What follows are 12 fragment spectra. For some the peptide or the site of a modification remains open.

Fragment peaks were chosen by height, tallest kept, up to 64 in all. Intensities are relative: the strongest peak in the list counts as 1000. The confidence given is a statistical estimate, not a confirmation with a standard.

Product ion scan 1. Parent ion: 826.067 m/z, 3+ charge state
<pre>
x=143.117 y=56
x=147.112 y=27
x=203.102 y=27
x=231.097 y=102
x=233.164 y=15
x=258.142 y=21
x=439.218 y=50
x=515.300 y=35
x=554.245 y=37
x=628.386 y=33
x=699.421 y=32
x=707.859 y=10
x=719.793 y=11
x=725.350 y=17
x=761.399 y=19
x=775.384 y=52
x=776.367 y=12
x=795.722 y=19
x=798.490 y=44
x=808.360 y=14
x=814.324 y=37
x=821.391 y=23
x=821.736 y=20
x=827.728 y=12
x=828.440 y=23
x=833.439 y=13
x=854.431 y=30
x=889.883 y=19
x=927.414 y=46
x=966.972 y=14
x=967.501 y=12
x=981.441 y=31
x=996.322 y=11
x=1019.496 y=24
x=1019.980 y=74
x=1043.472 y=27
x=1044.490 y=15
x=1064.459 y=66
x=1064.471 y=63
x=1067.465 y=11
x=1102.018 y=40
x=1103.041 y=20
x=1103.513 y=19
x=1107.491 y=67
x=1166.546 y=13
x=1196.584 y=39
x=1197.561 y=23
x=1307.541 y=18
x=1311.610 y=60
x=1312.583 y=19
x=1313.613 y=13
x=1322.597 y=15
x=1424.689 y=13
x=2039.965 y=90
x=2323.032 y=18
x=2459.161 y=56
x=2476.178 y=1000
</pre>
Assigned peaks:
147.112,y1 +K
439.218,y3 +YE
554.245,y4 +D
814.324,y6 +ME
927.414,y7 +L
1064.471,y8 +H
1307.541,y10 +NE
981.441,y16 2+
1102.018,y18 2+ +K[+14.0157]V
515.300,b4
628.386,b5 +L
699.421,b6 +A
798.490,b7 +V
775.384,b13 2+
1019.496,b17 2+
258.142,y2-H2O
2476.178,precursor
Best hit: IC[+57.0215]K[+14.0157]VLAVNQENEHLMEDYEK
Certainty: 85%
Alternatives: none of these, probability 15%
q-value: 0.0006

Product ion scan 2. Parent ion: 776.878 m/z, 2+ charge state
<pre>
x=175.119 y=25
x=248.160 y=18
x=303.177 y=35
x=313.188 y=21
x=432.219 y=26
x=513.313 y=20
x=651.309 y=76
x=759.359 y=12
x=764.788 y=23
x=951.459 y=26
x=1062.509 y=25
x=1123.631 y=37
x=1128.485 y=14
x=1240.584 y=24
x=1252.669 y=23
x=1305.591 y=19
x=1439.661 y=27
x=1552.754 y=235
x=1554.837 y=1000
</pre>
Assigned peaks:
248.160,y2 +TK
1439.661,y12
313.188,b3 +IAQ
1062.509,b9
1305.591,b11 +NE
1552.754,precursor
Best hit: IAQLEEQLDNETK with a sodium ion in place of a proton (+21.982 Da); the site is not settled
Certainty: 40%
Alternatives: none of these, probability 60%

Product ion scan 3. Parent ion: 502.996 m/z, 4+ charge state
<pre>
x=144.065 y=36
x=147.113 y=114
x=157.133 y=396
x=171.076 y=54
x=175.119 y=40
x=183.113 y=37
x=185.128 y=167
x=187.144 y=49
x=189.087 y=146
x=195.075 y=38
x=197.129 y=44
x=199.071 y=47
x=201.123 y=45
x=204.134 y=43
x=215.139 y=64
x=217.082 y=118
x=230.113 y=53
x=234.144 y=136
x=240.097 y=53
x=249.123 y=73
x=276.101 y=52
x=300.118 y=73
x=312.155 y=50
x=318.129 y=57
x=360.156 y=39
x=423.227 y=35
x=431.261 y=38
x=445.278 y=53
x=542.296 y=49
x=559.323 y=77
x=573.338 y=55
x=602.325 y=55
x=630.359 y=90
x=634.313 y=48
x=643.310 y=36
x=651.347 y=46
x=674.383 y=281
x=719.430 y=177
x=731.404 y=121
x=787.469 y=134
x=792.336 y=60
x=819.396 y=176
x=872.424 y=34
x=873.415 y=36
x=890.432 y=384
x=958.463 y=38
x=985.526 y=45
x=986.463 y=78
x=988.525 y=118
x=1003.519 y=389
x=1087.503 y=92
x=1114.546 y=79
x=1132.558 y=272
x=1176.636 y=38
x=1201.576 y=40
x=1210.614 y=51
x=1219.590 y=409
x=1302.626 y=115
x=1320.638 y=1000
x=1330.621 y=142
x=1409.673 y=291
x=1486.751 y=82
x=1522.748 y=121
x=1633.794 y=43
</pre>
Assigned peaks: none made
Best hit: no peptide assigned

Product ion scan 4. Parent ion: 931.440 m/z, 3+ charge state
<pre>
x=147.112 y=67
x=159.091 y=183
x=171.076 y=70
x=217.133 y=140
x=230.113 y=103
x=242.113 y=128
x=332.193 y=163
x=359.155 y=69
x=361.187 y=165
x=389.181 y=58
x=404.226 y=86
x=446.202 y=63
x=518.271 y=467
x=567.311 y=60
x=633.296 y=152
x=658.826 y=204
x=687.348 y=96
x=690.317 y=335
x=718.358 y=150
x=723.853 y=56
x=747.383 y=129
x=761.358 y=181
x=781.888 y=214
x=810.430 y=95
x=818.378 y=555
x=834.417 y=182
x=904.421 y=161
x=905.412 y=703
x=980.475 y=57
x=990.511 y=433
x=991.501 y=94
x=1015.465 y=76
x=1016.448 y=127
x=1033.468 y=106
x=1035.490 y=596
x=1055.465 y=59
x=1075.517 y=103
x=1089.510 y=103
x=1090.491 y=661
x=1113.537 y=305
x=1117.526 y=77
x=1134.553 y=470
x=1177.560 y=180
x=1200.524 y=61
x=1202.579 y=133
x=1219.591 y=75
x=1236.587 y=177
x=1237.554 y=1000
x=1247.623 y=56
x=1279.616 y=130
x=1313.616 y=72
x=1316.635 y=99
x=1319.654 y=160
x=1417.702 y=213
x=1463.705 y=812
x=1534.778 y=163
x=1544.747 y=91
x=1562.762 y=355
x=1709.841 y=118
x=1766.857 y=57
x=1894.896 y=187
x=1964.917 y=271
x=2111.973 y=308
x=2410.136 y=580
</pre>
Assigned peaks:
147.112,y1 +K
332.193,y3 +GQ
747.383,y7
834.417,y8 +S
1035.490,y10 +SN
1134.553,y11 +V
1247.623,y12 +I
230.113,b2 +TQ
359.155,b3 +E
810.430,b7
1200.524,b10 +DC[+57.0215]D
1313.616,b11 +L
1117.526,y11-NH3
Best hit: TQEPLQLDC[+57.0215]DLC[+57.0215]AIVSNSGQMVGQK at M+1
Certainty: 99%
Alternatives: none found
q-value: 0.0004

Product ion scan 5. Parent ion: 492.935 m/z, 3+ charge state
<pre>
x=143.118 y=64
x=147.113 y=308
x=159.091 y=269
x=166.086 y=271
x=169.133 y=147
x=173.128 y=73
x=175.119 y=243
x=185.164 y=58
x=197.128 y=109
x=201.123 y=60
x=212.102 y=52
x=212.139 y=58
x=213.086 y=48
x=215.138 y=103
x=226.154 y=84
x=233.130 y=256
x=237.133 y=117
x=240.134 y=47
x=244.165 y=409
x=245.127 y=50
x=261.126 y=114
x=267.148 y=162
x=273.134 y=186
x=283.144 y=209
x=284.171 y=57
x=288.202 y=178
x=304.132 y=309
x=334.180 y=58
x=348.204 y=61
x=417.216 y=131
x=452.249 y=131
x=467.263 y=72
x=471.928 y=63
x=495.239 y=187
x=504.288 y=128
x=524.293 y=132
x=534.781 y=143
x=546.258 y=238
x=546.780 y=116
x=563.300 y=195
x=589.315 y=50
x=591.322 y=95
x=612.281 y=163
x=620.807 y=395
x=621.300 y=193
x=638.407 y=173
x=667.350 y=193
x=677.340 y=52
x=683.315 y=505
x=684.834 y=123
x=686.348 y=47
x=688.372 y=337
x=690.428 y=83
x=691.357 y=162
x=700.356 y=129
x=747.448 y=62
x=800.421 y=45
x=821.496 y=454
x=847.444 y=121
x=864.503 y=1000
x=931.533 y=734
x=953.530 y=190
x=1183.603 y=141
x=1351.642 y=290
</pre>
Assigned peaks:
147.113,y1 +K
244.165,y2 +P
690.428,y6
747.448,y7 +G
931.533,y9 +PS
304.132,b2 +[+57.0215]-VM[+15.9949]
417.216,b3 +I
546.258,b4 +E
226.154,y2-H2O
240.134,b2-CH4SO
Best hit: [+57.0215]-VM[+15.9949]IEPSGPIHVPK
Certainty: 90%
Alternatives: none found
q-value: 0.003

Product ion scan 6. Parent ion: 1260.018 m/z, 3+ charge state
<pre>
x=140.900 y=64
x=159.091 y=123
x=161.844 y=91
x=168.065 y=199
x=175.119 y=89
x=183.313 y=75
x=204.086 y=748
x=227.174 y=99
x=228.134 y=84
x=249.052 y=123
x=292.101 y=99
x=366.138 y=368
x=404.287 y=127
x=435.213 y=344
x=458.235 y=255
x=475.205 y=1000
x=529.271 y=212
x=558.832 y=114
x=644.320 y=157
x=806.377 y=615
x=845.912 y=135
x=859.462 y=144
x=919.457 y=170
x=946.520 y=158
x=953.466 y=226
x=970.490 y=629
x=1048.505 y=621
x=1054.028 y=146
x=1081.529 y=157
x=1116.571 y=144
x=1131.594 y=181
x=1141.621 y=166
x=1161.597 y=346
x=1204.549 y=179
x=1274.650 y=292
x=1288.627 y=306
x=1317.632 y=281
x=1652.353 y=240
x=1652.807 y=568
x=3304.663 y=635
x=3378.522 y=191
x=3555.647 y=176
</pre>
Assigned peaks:
175.119,y1 +R
458.235,y4 +PEG
529.271,y5 +A
806.377,y7 +YN
919.457,y8 +L
1048.505,y9 +E
1161.597,y10 +I
227.174,b2 +LL
970.490,b9-H2O
Best hit: LLNLSC[+57.0215]STVPTFVLSITATTQALALIELYNAPEGR at M+1
Certainty: 85%
Alternatives: none of these, probability 15%
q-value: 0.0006

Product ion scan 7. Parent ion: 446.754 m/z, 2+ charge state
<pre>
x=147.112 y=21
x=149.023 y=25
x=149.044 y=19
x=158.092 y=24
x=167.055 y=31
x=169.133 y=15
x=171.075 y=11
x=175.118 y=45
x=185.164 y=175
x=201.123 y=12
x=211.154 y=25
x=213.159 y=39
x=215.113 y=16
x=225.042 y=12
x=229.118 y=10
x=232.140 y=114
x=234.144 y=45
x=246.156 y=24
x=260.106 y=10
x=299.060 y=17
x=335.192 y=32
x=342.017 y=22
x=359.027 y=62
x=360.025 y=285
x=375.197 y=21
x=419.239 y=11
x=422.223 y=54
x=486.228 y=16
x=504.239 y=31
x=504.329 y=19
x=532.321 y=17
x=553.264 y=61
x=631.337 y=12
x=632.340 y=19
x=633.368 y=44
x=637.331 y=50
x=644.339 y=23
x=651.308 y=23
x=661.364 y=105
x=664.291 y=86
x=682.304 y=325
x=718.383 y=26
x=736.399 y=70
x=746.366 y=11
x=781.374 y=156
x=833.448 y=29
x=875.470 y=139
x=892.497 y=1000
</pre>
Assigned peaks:
175.118,y1 +R
232.140,y2 +G
637.331,y5 +YEI
736.399,y6 +V
419.239,b3 +RVY
661.364,b5 +EI
718.383,b6 +G
158.092,y1-NH3
215.113,y2-NH3
644.339,b5-NH3
633.368,a5
892.497,precursor
Best hit: RVYEIGR
Certainty: 75%
Alternatives: none of these, probability 25%

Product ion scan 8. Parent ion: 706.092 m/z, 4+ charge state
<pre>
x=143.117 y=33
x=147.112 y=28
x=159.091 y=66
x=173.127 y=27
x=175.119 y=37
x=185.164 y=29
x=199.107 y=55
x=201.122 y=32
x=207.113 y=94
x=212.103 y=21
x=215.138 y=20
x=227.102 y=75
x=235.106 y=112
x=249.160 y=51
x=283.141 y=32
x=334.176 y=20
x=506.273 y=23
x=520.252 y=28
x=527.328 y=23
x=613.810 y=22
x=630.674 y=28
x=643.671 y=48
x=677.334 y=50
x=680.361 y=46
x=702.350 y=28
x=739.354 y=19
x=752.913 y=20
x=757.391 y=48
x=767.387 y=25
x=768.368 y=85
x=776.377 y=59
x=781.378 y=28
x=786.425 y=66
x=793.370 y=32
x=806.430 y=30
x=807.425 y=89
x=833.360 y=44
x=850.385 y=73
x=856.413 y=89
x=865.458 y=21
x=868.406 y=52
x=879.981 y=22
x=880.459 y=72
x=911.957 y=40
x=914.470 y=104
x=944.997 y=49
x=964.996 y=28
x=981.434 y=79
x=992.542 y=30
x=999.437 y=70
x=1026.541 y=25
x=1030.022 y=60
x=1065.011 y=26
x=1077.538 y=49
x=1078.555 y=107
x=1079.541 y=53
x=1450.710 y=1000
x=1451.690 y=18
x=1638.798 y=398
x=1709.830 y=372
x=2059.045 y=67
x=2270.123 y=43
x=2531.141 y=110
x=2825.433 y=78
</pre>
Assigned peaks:
147.112,y1 +K
527.328,y4 +HTK[+14.0157]
786.425,y6 +VC[+57.0215]
914.470,y7 +Q
1077.538,y8 +Y
677.334,y10 2+ +EF
1450.710,y11 +P
776.377,y12 2+ +T
1638.798,y13 +S
1709.830,y14 +A
911.957,y15 2+ +L
235.106,b2 +YA
334.176,b3 +V
520.252,b4 +W
781.378,b7 +FGG
868.406,b8 +S
999.437,b9 +M
767.387,y12-H2O 2+
850.385,b8-H2O
981.434,b9-H2O
207.113,a2
199.107,internal TP
227.102,internal PE
159.091,immonium W
Best hit: YAVWFGGSMLASTPEFYQVC[+57.0215]HTK[+14.0157]K
Certainty: 80%
Alternatives: YAVWFGGSMLASTPEFYQVC[+57.0215]HTKK[+14.0157], probability 5%; none of these, probability 15%

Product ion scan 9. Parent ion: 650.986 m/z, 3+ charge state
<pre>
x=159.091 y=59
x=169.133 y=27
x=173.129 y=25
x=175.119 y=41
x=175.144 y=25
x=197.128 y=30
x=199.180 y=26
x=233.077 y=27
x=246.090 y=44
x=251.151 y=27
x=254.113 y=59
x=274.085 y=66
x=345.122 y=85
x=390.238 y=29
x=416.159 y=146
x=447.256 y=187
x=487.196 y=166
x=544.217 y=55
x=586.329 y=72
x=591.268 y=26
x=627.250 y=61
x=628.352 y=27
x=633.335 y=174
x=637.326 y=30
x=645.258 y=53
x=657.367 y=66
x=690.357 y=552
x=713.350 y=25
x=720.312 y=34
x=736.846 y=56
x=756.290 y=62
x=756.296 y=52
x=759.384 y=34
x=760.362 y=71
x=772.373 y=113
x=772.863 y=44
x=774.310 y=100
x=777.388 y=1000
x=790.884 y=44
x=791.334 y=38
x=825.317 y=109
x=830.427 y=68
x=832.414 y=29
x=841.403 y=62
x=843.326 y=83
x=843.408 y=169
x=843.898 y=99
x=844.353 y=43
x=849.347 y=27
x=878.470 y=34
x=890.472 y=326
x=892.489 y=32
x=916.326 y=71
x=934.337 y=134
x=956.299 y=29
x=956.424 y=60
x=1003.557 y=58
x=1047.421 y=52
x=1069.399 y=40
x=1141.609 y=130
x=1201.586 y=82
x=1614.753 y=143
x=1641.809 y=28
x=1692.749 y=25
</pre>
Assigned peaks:
175.119,y1 +R
586.329,y5
657.367,y6 +A
790.884,y15 2+
1141.609,b12
254.113,b3-H2O
Best hit: SSPVVIDASTAIDAPSNLR + a calcium ion in place of two protons (+37.947 Da) (site open)
Certainty: 40%
Alternatives: none of these, probability 60%

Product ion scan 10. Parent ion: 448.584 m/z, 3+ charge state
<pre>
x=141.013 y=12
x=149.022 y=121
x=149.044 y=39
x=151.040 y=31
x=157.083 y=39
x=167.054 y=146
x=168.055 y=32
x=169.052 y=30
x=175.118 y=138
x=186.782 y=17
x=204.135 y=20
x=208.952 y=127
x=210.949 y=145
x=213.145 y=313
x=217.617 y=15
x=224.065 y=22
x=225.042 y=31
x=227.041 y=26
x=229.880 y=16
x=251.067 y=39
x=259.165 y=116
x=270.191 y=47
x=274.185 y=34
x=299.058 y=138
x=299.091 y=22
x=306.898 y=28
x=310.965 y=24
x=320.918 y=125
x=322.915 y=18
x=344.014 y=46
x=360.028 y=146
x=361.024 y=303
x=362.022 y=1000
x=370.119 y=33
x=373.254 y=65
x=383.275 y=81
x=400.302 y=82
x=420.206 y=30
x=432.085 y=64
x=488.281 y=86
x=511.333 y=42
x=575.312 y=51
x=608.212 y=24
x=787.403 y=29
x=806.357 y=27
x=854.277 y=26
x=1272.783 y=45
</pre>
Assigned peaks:
175.118,y1 +R
274.185,y2 +V
373.254,y3 +V
488.281,y4 +D
575.312,y5 +S
270.191,b2 +RL
383.275,b3 +L
511.333,b4 +Q
Best hit: RLLQSGNSDVVR
Certainty: 90%
Alternatives: none found
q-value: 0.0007

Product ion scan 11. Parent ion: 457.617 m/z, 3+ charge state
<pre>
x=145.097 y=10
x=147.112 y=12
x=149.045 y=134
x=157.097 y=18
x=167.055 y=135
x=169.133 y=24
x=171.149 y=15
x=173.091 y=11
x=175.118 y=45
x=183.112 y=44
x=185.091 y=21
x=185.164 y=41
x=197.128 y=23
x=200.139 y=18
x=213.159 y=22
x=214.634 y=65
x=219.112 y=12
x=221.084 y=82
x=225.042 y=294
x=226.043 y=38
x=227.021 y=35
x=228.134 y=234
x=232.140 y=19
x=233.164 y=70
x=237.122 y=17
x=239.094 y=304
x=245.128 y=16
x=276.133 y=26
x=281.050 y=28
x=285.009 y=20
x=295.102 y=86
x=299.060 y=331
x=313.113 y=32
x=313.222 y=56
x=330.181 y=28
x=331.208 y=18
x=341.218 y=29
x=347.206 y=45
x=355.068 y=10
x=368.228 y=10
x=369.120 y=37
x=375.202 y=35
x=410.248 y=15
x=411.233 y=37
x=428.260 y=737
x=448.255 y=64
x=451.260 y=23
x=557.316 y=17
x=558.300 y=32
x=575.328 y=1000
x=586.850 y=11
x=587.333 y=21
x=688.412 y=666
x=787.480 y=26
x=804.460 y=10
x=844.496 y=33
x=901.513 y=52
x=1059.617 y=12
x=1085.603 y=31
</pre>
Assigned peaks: none made
Best hit: not identified

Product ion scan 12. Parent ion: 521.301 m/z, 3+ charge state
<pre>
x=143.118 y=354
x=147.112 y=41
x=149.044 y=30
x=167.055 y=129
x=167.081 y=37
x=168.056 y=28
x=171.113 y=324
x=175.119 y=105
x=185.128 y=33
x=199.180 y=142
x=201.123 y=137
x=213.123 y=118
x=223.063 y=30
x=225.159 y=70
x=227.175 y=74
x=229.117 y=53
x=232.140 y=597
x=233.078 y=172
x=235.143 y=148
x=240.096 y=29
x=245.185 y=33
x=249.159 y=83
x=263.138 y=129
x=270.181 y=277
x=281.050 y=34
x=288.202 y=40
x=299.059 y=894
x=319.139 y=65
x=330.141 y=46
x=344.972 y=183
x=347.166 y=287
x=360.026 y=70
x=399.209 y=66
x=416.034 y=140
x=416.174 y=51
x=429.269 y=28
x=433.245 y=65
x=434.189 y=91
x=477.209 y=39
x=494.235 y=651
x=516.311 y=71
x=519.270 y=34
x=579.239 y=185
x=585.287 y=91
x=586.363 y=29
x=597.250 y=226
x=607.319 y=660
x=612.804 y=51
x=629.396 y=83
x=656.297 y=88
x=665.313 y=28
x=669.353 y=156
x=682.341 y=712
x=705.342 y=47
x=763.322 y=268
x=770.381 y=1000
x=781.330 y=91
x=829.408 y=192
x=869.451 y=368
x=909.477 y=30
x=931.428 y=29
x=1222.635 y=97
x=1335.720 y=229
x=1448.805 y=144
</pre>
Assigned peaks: none made
Best hit: no peptide assigned

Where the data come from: Species: Homo sapiens. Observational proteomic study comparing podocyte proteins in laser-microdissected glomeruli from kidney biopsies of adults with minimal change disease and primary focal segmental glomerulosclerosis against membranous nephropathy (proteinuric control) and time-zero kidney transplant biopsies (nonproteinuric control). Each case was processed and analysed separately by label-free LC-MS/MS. Cleavage enzyme: trypsin. The instrument used was Q Exactive.